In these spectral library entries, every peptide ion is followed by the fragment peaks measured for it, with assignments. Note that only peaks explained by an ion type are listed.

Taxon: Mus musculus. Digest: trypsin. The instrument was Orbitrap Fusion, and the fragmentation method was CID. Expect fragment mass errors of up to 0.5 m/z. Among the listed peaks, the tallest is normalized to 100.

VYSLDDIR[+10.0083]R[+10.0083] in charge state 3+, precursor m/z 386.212
136.02 ... 3 <imm(Y)>
235.12 ... 12 <a2+>
263.12 ... 13 <b2+>
380.29 ... 26 <precursor-H2O+++>
447.88 ... 100 <y7++>
529.47 ... 38 <y8++>
675.38 ... 3 <b6-H2O+>
693.33 ... 5 <b6+>
Est. probability: 0.99

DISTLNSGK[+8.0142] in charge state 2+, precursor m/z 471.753
201.13 ... 17 <a2+>
229.09 ... 9 <b2+>
462.88 ... 100 <precursor-H2O++>
626.22 ... 5 <b6-H2O+>
627.52 ... 8 <y6+>
713.47 ... 7 <b7-H2O+>
714.44 ... 52 <y7+>
715.44 ... 15 <y7+ isotope>
Est. probability: 0.95